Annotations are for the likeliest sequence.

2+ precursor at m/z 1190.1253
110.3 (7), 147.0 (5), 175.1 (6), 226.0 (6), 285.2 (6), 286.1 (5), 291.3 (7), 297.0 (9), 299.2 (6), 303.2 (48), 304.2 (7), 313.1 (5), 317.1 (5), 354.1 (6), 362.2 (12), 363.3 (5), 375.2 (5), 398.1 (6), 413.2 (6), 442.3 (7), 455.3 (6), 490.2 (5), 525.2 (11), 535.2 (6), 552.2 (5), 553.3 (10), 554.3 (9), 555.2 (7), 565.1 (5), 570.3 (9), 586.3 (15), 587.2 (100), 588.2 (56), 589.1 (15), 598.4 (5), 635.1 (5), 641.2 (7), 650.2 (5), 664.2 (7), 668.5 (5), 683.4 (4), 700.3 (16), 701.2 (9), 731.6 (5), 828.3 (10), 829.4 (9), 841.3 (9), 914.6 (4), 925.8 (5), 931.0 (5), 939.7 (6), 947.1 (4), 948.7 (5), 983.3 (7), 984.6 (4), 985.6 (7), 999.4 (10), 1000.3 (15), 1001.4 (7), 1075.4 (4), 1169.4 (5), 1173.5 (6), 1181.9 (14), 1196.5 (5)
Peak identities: 147.0 (y1), 362.2 (y4), 490.2 (y5), 587.2 (y6), 317.1 (b3), 553.3 (b5), 828.3 (b7), 999.4 (b9), 570.3 (y6-NH3), 299.2 (b3-H2O), 398.1 (b4-H2O), 535.2 (b5-H2O), 525.2 (a5), 700.3 (b6 or y7), 1181.9 (parent-NH3^2)
Candidates:
#1 SQTVHFQGNPVTVANVIPQAGSK (0.99)
PTMs: none; Calculated mass: 2378.2343 Da; Error: +0.8 ppm; Intensity explained: 35%; Backbone bonds with an ion: 8 of 22; Order not fixed by the main ion series: S1-T3, V4-H5, F6-Q7, G8-N9, P10-I17, A20-S22

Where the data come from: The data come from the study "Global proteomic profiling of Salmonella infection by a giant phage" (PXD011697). Sample from Salmonella phage SPN3US. Conditions of this sample: material: cells; medium: M9CA medium with glucose. The peptides come from proteins digested with trypsin. The experiment used Orbitrap Fusion Lumos as its mass spectrometer. Fragment masses are of low resolution, good to about 0.5 m/z.